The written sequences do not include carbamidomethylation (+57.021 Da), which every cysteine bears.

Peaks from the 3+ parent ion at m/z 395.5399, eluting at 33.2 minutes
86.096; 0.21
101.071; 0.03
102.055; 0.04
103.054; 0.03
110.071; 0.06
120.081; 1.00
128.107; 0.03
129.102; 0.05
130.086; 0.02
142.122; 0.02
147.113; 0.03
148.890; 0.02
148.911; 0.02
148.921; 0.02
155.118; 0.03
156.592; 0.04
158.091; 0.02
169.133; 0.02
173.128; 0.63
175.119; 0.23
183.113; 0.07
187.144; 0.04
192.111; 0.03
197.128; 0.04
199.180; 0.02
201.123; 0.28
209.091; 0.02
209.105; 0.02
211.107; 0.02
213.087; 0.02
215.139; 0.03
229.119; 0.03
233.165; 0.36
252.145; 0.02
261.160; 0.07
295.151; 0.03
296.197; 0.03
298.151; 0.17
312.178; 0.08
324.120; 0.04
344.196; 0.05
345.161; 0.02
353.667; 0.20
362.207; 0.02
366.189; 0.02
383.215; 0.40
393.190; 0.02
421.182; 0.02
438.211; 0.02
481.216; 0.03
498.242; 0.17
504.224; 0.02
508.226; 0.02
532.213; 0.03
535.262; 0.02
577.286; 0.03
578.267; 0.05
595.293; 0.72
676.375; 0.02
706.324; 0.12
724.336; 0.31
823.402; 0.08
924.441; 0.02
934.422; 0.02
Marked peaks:
120.081: immonium F
595.293: y5
173.128: TV-CO internal
383.215: y3
233.165: a2
724.336: y6
201.123: TV internal
175.119: y1
86.096: immonium L/I
353.667: y6-H2O++
498.242: y4
298.151: y5++
706.324: y6-H2O
823.402: y7
312.178: y2
183.113: TV-H2O internal
261.160: b2
110.071: immonium H
344.196: b3-H2O
578.267: y5-NH3
102.055: immonium E
156.592: y2++
197.128: LT-H2O internal
187.144: LT-CO internal
215.139: LT internal
192.111: y3++
481.216: y4-NH3
229.119: VE internal
295.151: y2-NH3
577.286: y5-H2O
213.087: PD internal
421.182: PDAH internal
211.107: VE-H2O internal
366.189: y3-NH3
158.091: y1-NH3
362.207: b3
209.105: AH internal
Likeliest peptide: FLTVEPDAHR
Confidence: near certain, 99%
Mods: none
Mass error: -0.6 ppm
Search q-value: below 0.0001
Species: Toxoplasma gondii
Observed mass: 1183.598 Da
Order not shown by the fragments: F1-L2

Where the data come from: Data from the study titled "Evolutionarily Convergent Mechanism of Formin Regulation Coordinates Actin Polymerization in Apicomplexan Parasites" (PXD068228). The sample derives from Toxoplasma gondii ME49. Recorded for this sample: strain: ME49; extract: in-gel tryptic digest. Digestion protease: trypsin. Acquisition instrument: Orbitrap Eclipse.